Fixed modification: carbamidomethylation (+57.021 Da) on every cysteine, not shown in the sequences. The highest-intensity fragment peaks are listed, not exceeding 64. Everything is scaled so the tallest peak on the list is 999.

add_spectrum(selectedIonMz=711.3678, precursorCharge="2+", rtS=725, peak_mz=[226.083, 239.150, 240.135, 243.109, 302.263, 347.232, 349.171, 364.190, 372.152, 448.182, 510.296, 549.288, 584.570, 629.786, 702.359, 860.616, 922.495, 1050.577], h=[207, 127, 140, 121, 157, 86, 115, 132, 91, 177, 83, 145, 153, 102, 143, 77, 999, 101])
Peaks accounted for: {"y3": 349.171, "y4": 549.288, "y7": 922.495, "y8": 1050.577, "b3": 372.152, "b2-H2O": 226.083, "parent-H2O 2+": 702.359, "internal NQ": 243.109, "internal YK[+72.0211]": 364.190}
Match: ENQKPIYK[+72.0211]SDK [40%]

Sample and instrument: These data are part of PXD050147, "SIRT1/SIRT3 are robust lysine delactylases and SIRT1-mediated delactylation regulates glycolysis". The sample analysed here came from Homo sapiens. Conditions of this sample: strain: HepG2; material: cells; health: hepatoblastoma; genotype: SIRT1 knockout; extract: lysine lactylation peptide enrichment (pan anti-Kla). Peptides were produced with trypsin as the protease. Spectra were acquired by HCD fragmentation; the instrument was Q Exactive HF.